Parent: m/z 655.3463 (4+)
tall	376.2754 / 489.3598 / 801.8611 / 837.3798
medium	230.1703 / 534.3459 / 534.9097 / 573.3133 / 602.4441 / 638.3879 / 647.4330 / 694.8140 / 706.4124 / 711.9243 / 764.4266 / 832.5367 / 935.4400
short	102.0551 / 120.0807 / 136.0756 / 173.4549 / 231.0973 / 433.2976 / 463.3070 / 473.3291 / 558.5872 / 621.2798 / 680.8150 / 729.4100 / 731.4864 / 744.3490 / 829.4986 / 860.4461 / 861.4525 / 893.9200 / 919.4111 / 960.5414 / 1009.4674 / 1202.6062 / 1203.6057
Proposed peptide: [+229.1629]-MC[+57.0215]NFHHQGFVDAITELLK[+229.1629], 99%
Calculated monoisotopic mass: 2617.3551 Da
Share of listed intensity explained: 66%
Bonds covered: 11 of 17
Neutral mass: 2617.356 Da
Residues the ladder does not order: M1-H5, H6-G8
Marked peaks:
imm(E) 102.0551
imm(F) 120.0807
tag ion 230.1703
internal TE 231.0973
y1 376.2754
y2 489.3598
b11(3+) 534.9097
b12(3+) 558.5872
y3 602.4441
b8(2+) 621.2798
b9(2+) 694.8140
y4 731.4864
b10(2+) 744.3490
b11(2+) 801.8611
y5 832.5367
b12(2+) 837.3798
b13(2+) 893.9200
b5 919.4111
b14-H2O(2+) 935.4400
Looks chimeric with: [+229.1629]-IGNTGGMLDNILASK[+229.1629]/3 at m/z 654.71, with y2 463.3070, y3 534.3459, y4 647.4330, b6 729.4100, b7 860.4461, b10 1202.6062

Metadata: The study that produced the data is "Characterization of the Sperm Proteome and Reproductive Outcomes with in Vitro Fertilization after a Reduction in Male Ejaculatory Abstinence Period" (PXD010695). Species sampled: Homo sapiens. Sample conditions: material: sperm from semen; clinical group: normal. Proteins were proteolysed with trypsin. The peptide ions were fragmented by HCD; the mass spectrometer was Orbitrap Fusion.